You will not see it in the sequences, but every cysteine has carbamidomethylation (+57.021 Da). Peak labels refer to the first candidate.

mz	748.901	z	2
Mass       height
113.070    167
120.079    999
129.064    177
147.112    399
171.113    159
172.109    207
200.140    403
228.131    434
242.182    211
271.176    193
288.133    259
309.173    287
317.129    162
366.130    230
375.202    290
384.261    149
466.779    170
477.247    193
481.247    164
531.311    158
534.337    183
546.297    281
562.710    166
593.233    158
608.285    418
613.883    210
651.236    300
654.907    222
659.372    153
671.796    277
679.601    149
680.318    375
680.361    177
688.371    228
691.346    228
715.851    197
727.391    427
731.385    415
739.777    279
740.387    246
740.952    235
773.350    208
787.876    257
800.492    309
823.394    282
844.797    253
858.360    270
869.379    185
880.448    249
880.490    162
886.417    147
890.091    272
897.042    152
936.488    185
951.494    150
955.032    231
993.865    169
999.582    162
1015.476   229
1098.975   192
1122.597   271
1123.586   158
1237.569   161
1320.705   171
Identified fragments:
120.079,Imm-F
228.131,b2
200.140,a2
147.112,y1
375.202,b3
546.297,b4
1122.597,y9
740.387,precursor-NH3²⁺
691.346,y6
531.311,y5
951.494,y8
Interpretation: NLFK[Carbamyl]IFCLDGVK (prob. 0.90)
Modified residues: carbamylation on K4
Calculated mass: 1495.7857 Da
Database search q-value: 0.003
Protein match: Nicotinamide N-methyltransferase (NNMT, P40261)
Species: Homo sapiens
Measured neutral mass: 1495.787 Da
Order taken from the database: N1-L2, I5-F6, L8-V11

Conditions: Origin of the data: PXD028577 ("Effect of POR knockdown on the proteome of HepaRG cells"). The sample was obtained from Homo sapiens. Conditions of this sample: strain: HepaRG; material: differentiated HepaRG cells; genotype: vector control. Digested with trypsin. MS used: 6550 iFunnel Q-TOF LC/MS.